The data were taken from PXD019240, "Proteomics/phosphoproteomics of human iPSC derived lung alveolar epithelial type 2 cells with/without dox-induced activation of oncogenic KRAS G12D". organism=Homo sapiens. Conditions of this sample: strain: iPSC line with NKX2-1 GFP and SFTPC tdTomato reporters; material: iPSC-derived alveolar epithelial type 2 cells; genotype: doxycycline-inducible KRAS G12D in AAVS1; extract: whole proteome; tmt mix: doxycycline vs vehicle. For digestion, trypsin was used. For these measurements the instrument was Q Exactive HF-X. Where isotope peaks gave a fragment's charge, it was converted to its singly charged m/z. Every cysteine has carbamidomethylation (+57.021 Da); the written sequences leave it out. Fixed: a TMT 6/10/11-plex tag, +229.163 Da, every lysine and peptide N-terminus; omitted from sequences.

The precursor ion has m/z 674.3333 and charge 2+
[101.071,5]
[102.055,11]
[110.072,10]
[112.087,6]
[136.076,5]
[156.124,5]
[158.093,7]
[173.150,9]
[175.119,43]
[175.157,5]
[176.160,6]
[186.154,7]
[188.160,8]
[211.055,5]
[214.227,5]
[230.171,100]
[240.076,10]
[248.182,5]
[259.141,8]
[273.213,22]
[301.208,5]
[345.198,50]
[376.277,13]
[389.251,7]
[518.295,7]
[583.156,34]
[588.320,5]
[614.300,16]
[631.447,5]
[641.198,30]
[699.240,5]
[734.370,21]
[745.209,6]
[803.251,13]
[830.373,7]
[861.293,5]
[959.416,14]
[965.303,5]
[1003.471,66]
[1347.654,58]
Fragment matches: 175.119 y1+ +R; 389.251 y3+ +LT; 518.295 y4+ +E; 734.370 y6+ +SE; 1003.471 y9+ +PGD; 345.198 b1+ +D; 614.300 b4+ +PGD; 830.373 b6+ +SE; 959.416 b7+ +E; 158.093 y1-NH3+; 259.141 y2-NH3+; 1347.654 p+; 102.055 imm E; 112.087 imm R-NH3; 230.171 intact tag
Sequence: DPGDSEELTR
ID confidence: 99%
Elemental formula: C52[13C]4H91N14[15N]O23
Calculated mass: 1346.6517 Da
Explained intensity: 64%
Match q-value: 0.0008
Source protein: Uncharacterized protein C1orf198 (C1orf198, Q9H425)
Location: 84-93
Protein's organism: Homo sapiens
Order taken from the database: P2-D4, S5-E6, L8-T9